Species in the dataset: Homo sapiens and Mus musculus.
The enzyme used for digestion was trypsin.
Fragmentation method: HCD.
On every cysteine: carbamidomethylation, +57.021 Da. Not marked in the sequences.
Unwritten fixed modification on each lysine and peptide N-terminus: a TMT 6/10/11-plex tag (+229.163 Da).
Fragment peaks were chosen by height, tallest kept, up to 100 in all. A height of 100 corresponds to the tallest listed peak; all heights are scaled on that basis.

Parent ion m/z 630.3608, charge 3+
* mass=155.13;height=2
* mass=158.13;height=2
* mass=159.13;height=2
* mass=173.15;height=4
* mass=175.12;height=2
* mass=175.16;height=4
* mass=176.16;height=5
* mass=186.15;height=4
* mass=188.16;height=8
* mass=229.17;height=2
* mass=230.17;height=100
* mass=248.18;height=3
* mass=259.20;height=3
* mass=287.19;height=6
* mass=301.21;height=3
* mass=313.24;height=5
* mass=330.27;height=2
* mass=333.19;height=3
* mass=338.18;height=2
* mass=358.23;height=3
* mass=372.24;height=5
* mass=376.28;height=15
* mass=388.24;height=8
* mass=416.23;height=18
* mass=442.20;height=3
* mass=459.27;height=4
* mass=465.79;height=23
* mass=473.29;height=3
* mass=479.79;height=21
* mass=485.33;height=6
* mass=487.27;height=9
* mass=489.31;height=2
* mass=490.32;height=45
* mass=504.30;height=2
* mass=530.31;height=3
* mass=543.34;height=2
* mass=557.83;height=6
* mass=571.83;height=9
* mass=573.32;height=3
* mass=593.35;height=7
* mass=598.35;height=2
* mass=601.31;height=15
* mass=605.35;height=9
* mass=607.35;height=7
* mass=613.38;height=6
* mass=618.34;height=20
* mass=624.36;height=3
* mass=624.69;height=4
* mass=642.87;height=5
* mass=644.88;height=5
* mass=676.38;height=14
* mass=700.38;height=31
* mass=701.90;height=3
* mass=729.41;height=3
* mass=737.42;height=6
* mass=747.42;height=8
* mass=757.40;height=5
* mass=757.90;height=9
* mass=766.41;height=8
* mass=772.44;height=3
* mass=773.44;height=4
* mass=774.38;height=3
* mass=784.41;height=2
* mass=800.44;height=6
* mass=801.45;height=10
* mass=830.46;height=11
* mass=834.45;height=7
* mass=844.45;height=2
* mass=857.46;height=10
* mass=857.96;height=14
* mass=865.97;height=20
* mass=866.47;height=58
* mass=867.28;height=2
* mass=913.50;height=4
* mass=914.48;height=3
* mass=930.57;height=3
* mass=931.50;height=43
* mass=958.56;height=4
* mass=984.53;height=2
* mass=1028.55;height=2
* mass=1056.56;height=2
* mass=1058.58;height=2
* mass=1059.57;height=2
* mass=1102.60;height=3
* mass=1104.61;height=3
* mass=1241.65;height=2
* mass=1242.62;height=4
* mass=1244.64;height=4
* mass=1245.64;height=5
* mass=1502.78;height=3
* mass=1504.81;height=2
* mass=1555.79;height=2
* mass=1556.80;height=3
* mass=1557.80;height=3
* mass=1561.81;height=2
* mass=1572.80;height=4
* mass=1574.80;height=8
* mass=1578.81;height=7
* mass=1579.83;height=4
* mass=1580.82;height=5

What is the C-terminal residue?
The residue is lysine (K).

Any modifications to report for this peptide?
No modification to report.

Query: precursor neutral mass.
A neutral mass of 1888.061 Da follows from (m/z − 1.00728) × 3.

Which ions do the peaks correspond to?
| m/z | ion |
|---|---|
| 230.17 | intact tag |
| 490.32 | y(2) |
| 931.50 | y(7) |
| 700.38 | b(10)^2+ |
| 479.79 | b(5)^2+ |
| 416.23 | b(2) |
| 376.28 | y(1) |
| 601.31 | b(4) |
| 676.38 | y(4) |
| 605.35 | y(3) |
| 487.27 | b(3) |
| 571.83 | b(7)^2+ |
| 388.24 | a(2) |
| 747.42 | y(5) |
| 607.35 | b(8)^2+ |
| 834.45 | y(6) |
| 737.42 | y(10)^2+ |
| 287.19 | b(1) |
| 613.38 | int(KPSA) |
| 642.87 | b(9)^2+ |
| 644.88 | y(8)^2+ |
| 757.40 | b(11)^2+ |
| 958.56 | b(5) |
| 624.69 | parent-NH3^3+ |
| 459.27 | a(3) |
| 913.50 | y(7)-H2O |
| 914.48 | y(7)-NH3 |
| 729.41 | y(5)-H2O |
| 473.29 | y(2)-NH3 |
| 259.20 | a(1) |
| 573.32 | a(4) |
| 701.90 | y(9)^2+ |
| 624.36 | parent-H2O^3+ |
| 598.35 | b(8)-H2O^2+ |
| 543.34 | int(ANK) |

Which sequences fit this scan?
- GEANKPSAADNK (confidence 0.99)

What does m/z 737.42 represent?
m/z 737.42: y(10)^2+, the last 10 residues (ANKPSAADNK), charge 2+.